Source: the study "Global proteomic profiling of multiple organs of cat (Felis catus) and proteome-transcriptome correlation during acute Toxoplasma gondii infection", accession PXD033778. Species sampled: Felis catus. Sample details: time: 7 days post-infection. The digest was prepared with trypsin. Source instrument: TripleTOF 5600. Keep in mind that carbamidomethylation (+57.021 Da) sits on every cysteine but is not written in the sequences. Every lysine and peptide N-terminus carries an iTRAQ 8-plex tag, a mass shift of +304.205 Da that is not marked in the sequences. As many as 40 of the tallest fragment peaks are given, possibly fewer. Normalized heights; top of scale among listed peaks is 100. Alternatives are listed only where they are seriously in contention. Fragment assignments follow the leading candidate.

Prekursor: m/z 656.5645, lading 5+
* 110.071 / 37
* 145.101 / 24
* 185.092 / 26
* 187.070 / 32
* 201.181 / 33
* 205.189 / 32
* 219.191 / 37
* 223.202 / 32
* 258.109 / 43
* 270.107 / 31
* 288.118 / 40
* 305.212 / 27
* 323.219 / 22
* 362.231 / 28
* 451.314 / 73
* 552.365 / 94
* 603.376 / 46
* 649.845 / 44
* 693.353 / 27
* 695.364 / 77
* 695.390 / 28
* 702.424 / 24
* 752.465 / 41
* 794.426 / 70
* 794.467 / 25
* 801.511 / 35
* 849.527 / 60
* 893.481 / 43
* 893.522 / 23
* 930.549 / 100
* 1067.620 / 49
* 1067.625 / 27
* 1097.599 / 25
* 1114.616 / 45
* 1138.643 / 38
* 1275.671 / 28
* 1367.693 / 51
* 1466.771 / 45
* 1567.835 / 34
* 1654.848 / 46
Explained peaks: y1 (451.314), y2 (552.365), y4 (752.465), y5 (849.527), b1 (362.231), b3 (603.376), b5 (801.511), b6 (930.549), b7 (1067.620), b8 (1138.643), b9++ (649.845), b10++ (693.353), b14++ (893.481), y18-H2O++ (1097.599), b10-H2O (1367.693), b11-H2O (1466.771), b12-H2O (1567.835), b13-H2O (1654.848), internal PS (185.092), internal GE (187.070), internal GET-H2O (270.107), internal GET (288.118), imm. H (110.071), cleaved tag (305.212)
ID: GLQVVEHACSVTSLLLGETMPSITK (high)
PTMs: only the fixed ones | Formula: C129[13C]14H244N36[15N]2O44S2 | Share of listed intensity explained: 65% | Bond coverage: 13 of 24 | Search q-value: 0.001 | From protein: methylmalonate-semialdehyde dehydrogenase (CoA acylating) (ALDH6A1, A0ABI8AAA9) | Species: Felis catus | Observed mass: 3277.786 Da | Residues whose order the peaks leave open: L2-Q3, V11-L14, L15-M20, S22-I23